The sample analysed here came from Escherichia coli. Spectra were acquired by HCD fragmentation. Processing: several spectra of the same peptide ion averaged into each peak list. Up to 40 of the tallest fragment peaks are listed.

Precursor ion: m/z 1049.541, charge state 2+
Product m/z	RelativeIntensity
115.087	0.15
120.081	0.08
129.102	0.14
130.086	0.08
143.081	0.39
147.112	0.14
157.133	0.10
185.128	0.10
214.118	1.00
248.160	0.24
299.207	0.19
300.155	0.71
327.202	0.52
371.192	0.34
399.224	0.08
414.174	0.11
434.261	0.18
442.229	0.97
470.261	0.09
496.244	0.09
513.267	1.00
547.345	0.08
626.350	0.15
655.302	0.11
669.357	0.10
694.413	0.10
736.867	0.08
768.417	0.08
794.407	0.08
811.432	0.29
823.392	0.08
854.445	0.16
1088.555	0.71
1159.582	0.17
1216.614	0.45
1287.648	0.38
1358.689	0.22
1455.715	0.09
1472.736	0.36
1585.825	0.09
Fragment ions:
m/z 147.112: y1 +K
m/z 248.160: y2 +T
m/z 434.261: y4 +SV
m/z 547.345: y5 +L
m/z 694.413: y6 +F
m/z 854.445: y7 +C(cam)
m/z 1088.555: y9 +PH
m/z 1159.582: y10 +A
m/z 1216.614: y11 +G
m/z 1287.648: y12 +A
m/z 1358.689: y13 +A
m/z 1472.736: y14 +N
m/z 736.867: y14^2
m/z 1585.825: y15 +I
m/z 143.081: b1 +(carb)-V
m/z 214.118: b2 +A
m/z 327.202: b3 +I
m/z 442.229: b4 +D
m/z 513.267: b5 +A
m/z 626.350: b6 +I
m/z 811.432: b8 +NA
m/z 129.102: y1-H2O
m/z 130.086: y1-NH3
m/z 1455.715: y14-NH3
m/z 794.407: b8-NH3
m/z 115.087: a1
m/z 299.207: a3
m/z 157.133: AI-CO internal
m/z 185.128: AI internal
m/z 300.155: AID internal
m/z 371.192: AIDA internal
m/z 655.302: PHC(cam)FL internal
m/z 120.081: immonium F
Proposed sequence: (carb)-VAIDAINAAGAPHC(cam)FLSVTK (99%)
Modifications: carbamylation on the N-terminus and carbamidomethylation on C14
Formula: C92H148N26O28S
Intensity explained: 94%
Bond coverage: 17 of 19
Source protein: Phospho-2-dehydro-3-deoxyheptonate aldolase, Phe-sensitive (aroG, P0AB91)
Taxon: Escherichia coli
Stretches of unproven order: P12-H13, S17-V18